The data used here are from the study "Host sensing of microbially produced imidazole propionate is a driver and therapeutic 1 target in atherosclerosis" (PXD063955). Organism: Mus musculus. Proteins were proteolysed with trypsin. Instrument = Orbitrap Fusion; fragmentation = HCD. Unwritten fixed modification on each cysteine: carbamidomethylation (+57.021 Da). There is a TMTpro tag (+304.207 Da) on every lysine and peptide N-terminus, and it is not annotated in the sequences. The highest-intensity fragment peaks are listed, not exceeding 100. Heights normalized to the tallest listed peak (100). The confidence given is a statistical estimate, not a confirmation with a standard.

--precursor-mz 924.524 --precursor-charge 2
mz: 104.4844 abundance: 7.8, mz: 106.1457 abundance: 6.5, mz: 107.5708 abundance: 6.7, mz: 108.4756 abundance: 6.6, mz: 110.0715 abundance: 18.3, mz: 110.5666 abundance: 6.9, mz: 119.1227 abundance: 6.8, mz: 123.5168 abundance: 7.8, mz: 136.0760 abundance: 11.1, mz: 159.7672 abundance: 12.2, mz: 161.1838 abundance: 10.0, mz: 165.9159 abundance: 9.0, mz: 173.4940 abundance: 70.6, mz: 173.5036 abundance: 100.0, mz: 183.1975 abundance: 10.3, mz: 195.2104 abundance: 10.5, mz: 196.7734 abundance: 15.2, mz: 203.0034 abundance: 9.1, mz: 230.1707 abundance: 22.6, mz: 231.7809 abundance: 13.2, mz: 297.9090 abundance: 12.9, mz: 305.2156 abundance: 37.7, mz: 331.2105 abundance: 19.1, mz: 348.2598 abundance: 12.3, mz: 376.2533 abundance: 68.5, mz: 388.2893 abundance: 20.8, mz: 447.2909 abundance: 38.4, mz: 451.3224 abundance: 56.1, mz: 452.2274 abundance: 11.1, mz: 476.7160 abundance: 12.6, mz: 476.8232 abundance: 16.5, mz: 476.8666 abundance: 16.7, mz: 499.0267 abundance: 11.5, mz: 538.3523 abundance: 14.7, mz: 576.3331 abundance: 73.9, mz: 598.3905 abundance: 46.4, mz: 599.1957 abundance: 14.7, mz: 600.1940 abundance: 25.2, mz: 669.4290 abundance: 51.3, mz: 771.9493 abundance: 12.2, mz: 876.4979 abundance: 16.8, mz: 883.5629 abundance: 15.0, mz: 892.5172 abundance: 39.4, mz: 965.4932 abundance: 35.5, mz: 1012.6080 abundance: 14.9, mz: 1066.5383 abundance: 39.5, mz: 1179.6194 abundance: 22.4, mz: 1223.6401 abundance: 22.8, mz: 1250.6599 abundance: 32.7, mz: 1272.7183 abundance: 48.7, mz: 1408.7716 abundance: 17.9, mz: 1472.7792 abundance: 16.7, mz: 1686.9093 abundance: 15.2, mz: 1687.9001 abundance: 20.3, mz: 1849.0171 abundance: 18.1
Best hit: AAEPYETIAFK
Match confidence: 0.99
PTMs: only the fixed ones | Chemical formula: C74[13C]14H136N14[15N]4O24 | Monoisotopic mass: 1847.0326 Da | Share of listed intensity explained: 46% | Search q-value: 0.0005 | Order not shown by the fragments: P4-Y5
Labelled peaks: 576.3331: b3+; 376.2533: b1+; 451.3224: y1+; 669.4290: y3+; 1272.7183: y8+; 598.3905: y2+; 1066.5383: b7+; 447.2909: b2+; 305.2156: cleaved tag; 965.4932: b6+; 1250.6599: b9+; 1179.6194: b8+; 883.5629: y5+; 1012.6080: y6+; 348.2598: a1+; 136.0760: immonium Y